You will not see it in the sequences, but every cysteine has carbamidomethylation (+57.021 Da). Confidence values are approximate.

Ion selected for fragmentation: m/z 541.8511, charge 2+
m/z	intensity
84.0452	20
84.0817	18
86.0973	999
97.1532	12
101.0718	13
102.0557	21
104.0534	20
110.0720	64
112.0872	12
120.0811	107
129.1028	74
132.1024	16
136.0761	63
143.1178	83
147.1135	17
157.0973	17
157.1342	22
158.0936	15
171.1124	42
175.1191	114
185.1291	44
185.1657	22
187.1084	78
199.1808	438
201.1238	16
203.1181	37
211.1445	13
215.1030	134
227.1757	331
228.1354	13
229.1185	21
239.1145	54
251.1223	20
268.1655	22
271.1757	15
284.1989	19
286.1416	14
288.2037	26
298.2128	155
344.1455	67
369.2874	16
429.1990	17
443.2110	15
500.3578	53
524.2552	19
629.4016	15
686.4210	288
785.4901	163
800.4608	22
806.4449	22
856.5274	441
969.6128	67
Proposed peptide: ILAVGEVLIR
Confidence: 99%
Modified residues: none; Bonds covered: 8 of 9; Organism: Paracoccus denitrificans; Order not fixed by the main ion series: V7-L8
Ion assignments:
| m/z | ion |
|---|---|
| 84.0452 | imm. E-H2O |
| 86.0973 | imm. L/I |
| 102.0557 | imm. E |
| 112.0872 | imm. R-NH3 |
| 129.1028 | int VG-CO |
| 143.1178 | int AV-CO |
| 157.0973 | int VG |
| 157.1342 | int LA-CO |
| 158.0936 | y1-NH3 |
| 171.1124 | int AV |
| 175.1191 | y1 |
| 185.1291 | int LA |
| 199.1808 | a2 |
| 201.1238 | int EV-CO |
| 227.1757 | b2 |
| 228.1354 | int AVG |
| 229.1185 | int EV |
| 271.1757 | y2-NH3 |
| 284.1989 | int LAV |
| 286.1416 | int VGE |
| 288.2037 | y2 |
| 298.2128 | b3 |
| 500.3578 | y4 |
| 629.4016 | y5 |
| 686.4210 | y6 |
| 785.4901 | y7 |
| 856.5274 | y8 |
| 969.6128 | y9 |

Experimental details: organism=Paracoccus denitrificans PD1222. Sample conditions: strain: PD1222; material: cells; time: mid-exponential phase; extract: SDS lysate, tryptic peptides (SP3). The peptides result from digestion with trypsin. These spectra were measured on Q Exactive.